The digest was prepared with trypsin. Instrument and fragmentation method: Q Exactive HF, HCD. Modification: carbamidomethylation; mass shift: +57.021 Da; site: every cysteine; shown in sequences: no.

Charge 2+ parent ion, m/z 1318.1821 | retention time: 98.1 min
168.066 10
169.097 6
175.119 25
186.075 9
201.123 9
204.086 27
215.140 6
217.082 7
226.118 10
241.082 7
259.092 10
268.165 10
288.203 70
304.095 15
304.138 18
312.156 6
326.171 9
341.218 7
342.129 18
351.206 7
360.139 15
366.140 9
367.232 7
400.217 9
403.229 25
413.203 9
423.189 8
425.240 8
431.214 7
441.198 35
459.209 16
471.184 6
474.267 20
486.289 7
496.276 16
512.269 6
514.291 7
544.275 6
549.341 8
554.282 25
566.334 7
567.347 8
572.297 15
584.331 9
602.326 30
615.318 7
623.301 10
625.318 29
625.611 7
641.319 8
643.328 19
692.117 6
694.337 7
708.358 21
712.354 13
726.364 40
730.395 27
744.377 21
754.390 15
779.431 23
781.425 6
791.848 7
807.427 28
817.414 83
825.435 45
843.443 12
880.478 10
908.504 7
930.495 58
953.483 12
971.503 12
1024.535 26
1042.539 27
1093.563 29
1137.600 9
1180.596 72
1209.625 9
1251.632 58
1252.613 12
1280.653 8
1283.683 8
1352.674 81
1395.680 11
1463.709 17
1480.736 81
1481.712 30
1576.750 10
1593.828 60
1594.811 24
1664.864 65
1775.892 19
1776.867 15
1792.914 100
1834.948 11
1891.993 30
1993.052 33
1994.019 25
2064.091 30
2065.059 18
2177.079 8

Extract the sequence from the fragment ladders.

The neutral mass of the precursor (m/z 1318.1821, 2+) is 2634.350 Da.

From the C-terminus, the y series, with water plus one proton (19.018) as its origin:
y1 175.119: +156.101 = R
y2 288.203: +113.084 = L/I
y3 403.229: +115.026 = D
y4 474.267: +71.038 = A
y5 602.326: +128.059 = Q
y7 817.414: +215.088 = maybe N + T, or Q + S; order not shown
y8 930.495: +113.081 = L/I
y9 1093.563: +163.068 = Y
y10 1180.596: +87.033 = S
y11 1251.632: +71.036 = A
y12 1352.674: +101.042 = T
y13 1480.736: +128.062 = Q
y14 1593.828: +113.092 = L/I
y15 1664.864: +71.036 = A
y16 1792.914: +128.050 = Q
y17 1891.993: +99.079 = V
y18 1993.052: +101.059 = T
y19 2064.091: +71.039 = A
Difference between MH+ and the last y ion: 571.27 = unidentified residues

The b ladder begins at 1.007 (a proton) and is read from the N-terminus:
b2 259.092: +258.085 = possibly E + E
b3 360.139: +101.047 = T
b4 459.209: +99.070 = V
b5 572.297: +113.088 = L/I
b6 643.328: +71.031 = A
b7 744.377: +101.049 = T
b8 843.443: +99.066 = V
b9 971.503: +128.060 = Q
b10 1042.539: +71.036 = A
b12 1283.683: +241.144 = maybe L/I + Q; order not shown

So far the sequence reads [258.085 Da]TVLATVQALQTASYL[215.088 Da]QADLR, with masses in place of the unread parts. Read L as L or I.

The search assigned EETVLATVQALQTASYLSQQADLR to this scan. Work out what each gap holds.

The gap of 258.085 is EE, calculated 258.085.
The gap of 215.088 is SQ, calculated 215.091.
Whole peptide: calculated 2634.350 Da, measured 2634.350.

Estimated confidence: 0.99
Fragment assignments: y1 175.119, y2 288.203, y3 403.229, y4 474.267, y5 602.326, y7 817.414, y8 930.495, y9 1093.563, y10 1180.596, y11 1251.632, y12 1352.674, y13 1480.736, y14 1593.828, y15 1664.864, y16 1792.914, y17 1891.993, y18 1993.052, y19 2064.091, b2 259.092, b3 360.139, b4 459.209, b5 572.297, b6 643.328, b7 744.377, b8 843.443, b9 971.503, b10 1042.539, b12 1283.683, y13-NH3 1463.709, y16-NH3 1775.892, b2-H2O 241.082, b3-H2O 342.129, b4-H2O 441.198, b5-H2O 554.282, b6-H2O 625.318, b7-H2O 726.364, b8-H2O 825.435, b9-H2O 953.483, b10-H2O 1024.535, b11-H2O 1137.600, a4 431.214, internal-TV 201.123, internal-ATVQ 400.217, internal-TASY 423.189